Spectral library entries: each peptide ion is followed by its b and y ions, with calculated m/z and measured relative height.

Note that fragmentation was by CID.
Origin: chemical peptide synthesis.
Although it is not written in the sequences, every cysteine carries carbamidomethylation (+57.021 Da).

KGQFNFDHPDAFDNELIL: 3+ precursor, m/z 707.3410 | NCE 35
231.1290 1 b4 2+
245.1860 3 y2
288.1505 1 b5 2+
314.1823 1 b3
358.2700 1 y3
419.1981 1 b7 2+
461.2507 1 b4
487.3126 1 y4
536.2540 1 b9 2+
593.7675 1 b10 2+
601.3555 1 y5
629.2860 1 b11 2+
642.3170 5 y11 2+
716.3825 1 y6
722.3621 1 b6
760.3337 1 b13 2+
773.3646 1 y13 2+
817.3552 1 b14 2+
830.3861 1 y14 2+
863.4509 1 y7
881.8764 15 b15 2+
903.9203 1 y15 2+
934.4880 1 y8
938.4185 100 b16 2+
974.4479 1 b8
994.9605 17 b17 2+
996.4603 9 y17 2+
1049.5150 1 y9
1071.5006 1 b9
1146.5677 1 y10
1186.5276 1 b10
1283.6266 1 y11

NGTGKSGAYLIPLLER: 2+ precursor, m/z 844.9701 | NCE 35
273.1194 2 b3
304.1616 2 y2
330.1408 2 b4
417.2456 2 y3
458.2358 7 b5
475.2405 1 b10 2+
530.3297 4 y4
544.3292 1 y9 2+
545.2678 7 b6
602.2892 3 b7
616.3559 1 y11 2+
627.3824 100 y5
673.3264 10 b8
680.4034 7 y12 2+
693.3930 1 b14 2+
708.9141 29 y13 2+
740.4665 27 y6
759.4379 6 y14 2+
787.9487 30 y15 2+
836.3897 41 b9
853.5505 20 y7
949.4738 11 b10
1016.6139 32 y8
1062.5579 35 b11
1087.6510 10 y9
1144.6725 36 y10
1159.6106 2 b12
1231.7045 59 y11
1272.6947 2 b13
1359.7994 2 y12
1385.7787 3 b14
1416.8209 4 y13
1514.8213 4 b15
1517.8687 1 y14

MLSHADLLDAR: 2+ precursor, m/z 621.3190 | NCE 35
175.1190 1 y1
245.1318 4 b2
246.1561 64 y2
328.1471 1 b6 2+
332.1638 2 b3
361.1830 7 y3
384.6891 1 b7 2+
387.2112 1 y7 2+
441.2311 9 b8 2+
455.7407 28 y8 2+
469.2228 9 b4
474.2671 7 y4
499.2567 72 y9 2+
534.2631 1 b10 2+
540.2599 16 b5
555.7988 13 y10 2+
587.3511 13 y5
655.2868 11 b6
702.3781 28 y6
768.3709 9 b7
773.4152 41 y7
881.4550 8 b8
910.4741 9 y8
996.4819 100 b9
997.5061 50 y9
1067.5190 2 b10
1110.5902 2 y10

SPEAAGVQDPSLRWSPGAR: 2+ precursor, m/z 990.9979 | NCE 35
303.1775 1 y3
314.1347 1 b3
385.1718 1 b4
400.2303 2 y4
456.2089 3 b5
487.2623 1 y5
513.2303 3 b6
515.2831 1 y9 2+
563.8094 41 y10 2+
612.2988 11 b7
621.3229 1 y11 2+
673.3416 4 y6
685.3522 1 y12 2+
734.8864 1 y13 2+
740.3574 3 b8
747.8704 1 b14 2+
763.3972 2 y14 2+
791.3864 1 b15 2+
829.4427 1 y7
855.3843 38 b9
868.4235 1 b17 2+
898.9556 11 y17 2+
903.9421 1 b18 2+
942.5268 1 y8
947.4819 2 y18 2+
952.4371 3 b10
1029.5588 1 y9
1039.4691 1 b11
1126.6116 100 y10
1152.5531 1 b12
1241.6385 1 y11
1308.6543 2 b13
1369.6971 1 y12
1468.7655 1 y13
1494.7335 1 b14
1525.7870 1 y14
1581.7656 2 b15
1596.8241 1 y15
1667.8612 1 y16
1678.8184 1 b16
1735.8398 1 b17
1806.8770 1 b18

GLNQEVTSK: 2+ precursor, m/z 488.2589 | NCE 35
147.1128 1 y1
171.1128 11 b2
217.6341 1 y4 2+
234.1448 11 y2
282.1554 1 y5 2+
285.1557 5 b3
335.1925 39 y3
346.1847 1 y6 2+
403.2061 100 y7 2+
413.2143 6 b4
434.2609 16 y4
459.7482 3 y8 2+
542.2569 7 b5
563.3035 25 y5
641.3253 21 b6
691.3621 21 y6
742.3730 8 b7
805.4050 56 y7
829.4050 3 b8
918.4891 1 y8

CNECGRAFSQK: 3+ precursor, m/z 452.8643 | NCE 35
138.0893 1 y2 2+
147.1128 3 y1
255.1396 1 y4 2+
275.0808 9 b2
275.1714 9 y2
362.2034 7 y3
368.7086 7 y6 2+
389.1420 4 b6 2+
397.2194 25 y7 2+
404.1234 9 b3
424.6605 3 b7 2+
477.2347 36 y8 2+
498.1947 3 b8 2+
509.2718 6 y4
541.7560 100 y9 2+
564.1541 3 b4
580.3090 7 y5
598.7775 22 y10 2+
605.7401 6 b10 2+
736.4100 1 y6
777.2767 1 b6
793.4315 1 y7
848.3138 1 b7
953.4622 1 y8
995.3822 1 b8
1082.4142 1 b9
1082.5048 1 y9

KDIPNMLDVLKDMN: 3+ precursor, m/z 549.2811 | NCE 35
179.1103 1 b3 2+
244.1292 10 b2
254.1152 1 y4 2+
264.1013 1 y2
310.6573 2 y5 2+
350.1783 6 b6 2+
357.2133 9 b3
360.1915 7 y6 2+
379.1282 3 y3
406.7204 11 b7 2+
417.7049 9 y7 2+
454.2660 5 b4
464.2339 13 b8 2+
474.2469 11 y8 2+
507.2231 31 y4
513.7681 45 b9 2+
539.7672 13 y9 2+
568.3090 7 b5
570.3101 23 b10 2+
620.3073 33 y5
634.3575 7 b11 2+
645.3151 10 y11 2+
691.8710 11 b12 2+
699.3494 27 b6
701.8571 37 y12 2+
719.3756 8 y6
757.3913 100 b13 2+
759.3705 8 y13 2+
812.4335 6 b7
834.4026 24 y7
927.4604 8 b8
947.4866 2 y8
1026.5288 5 b9
1139.6129 1 b10
1192.5701 1 y10

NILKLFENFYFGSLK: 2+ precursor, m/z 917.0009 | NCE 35
260.1969 2 y2
341.2183 19 b3
347.2289 2 y3
404.2504 15 y4
431.2289 12 y7 2+
469.3133 10 b4
488.2504 17 y8 2+
551.3188 17 y5
552.7717 6 y9 2+
560.3135 15 b9 2+
582.3973 34 b5
626.3058 12 y10 2+
714.3821 35 y6
715.3793 28 b11 2+
729.4658 35 b6
746.8954 26 y12 2+
787.4061 34 b13 2+
803.4374 80 y13 2+
843.9481 43 b14 2+
858.5084 32 b7
859.9794 39 y14 2+
861.4505 50 y7
972.5513 6 b8
975.4935 45 y8
1104.5360 45 y9
1119.6198 19 b9
1251.6045 100 y10
1282.6830 7 b10
1364.6885 71 y11
1429.7515 7 b11
1486.7729 2 b12
1492.7834 20 y12
1573.8049 10 b13
1605.8676 10 y13
1686.8890 14 b14

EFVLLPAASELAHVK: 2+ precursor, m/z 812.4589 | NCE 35
246.1812 1 y2
277.1183 2 b2
376.1867 5 b3
383.2401 1 y3
392.2216 1 y7 2+
454.2773 1 y4
463.2587 1 y9 2+
489.2708 10 b4
511.7851 3 y10 2+
567.3613 1 y5
568.3271 2 y11 2+
602.3548 15 b5
624.8691 4 y12 2+
674.4034 3 y13 2+
689.8719 1 b13 2+
696.4039 1 y6
699.4076 1 b6
739.4061 1 b14 2+
747.9376 1 y14 2+
770.4447 1 b7
783.4359 4 y7
841.4818 1 b8
854.4730 2 y8
925.5101 1 y9
928.5139 1 b9
1022.5629 100 y10
1057.5564 1 b10
1135.6470 11 y11
1170.6405 1 b11
1241.6776 1 b12
1248.7311 4 y12
1347.7994 1 y13
1378.7366 1 b13
1477.8049 1 b14
1494.8679 1 y14

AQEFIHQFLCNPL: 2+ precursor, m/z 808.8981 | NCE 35
229.1547 10 y2
329.1456 4 b3
343.1976 11 y3
476.2140 4 b4
501.2456 3 b8 2+
503.2282 19 y4
571.2948 3 y9 2+
589.2980 14 b5
616.3123 13 y5
637.8030 5 b10 2+
694.8244 45 b11 2+
709.3503 15 y11 2+
726.3569 23 b6
743.3508 35 b12 2+
763.3807 23 y6
773.3796 13 y12 2+
854.4155 10 b7
891.4393 8 y7
1001.4839 22 b8
1028.4982 51 y8
1114.5680 48 b9
1141.5823 14 y9
1274.5986 39 b10
1288.6506 18 y10
1388.6416 100 b11
1417.6932 13 y11
1485.6943 1 b12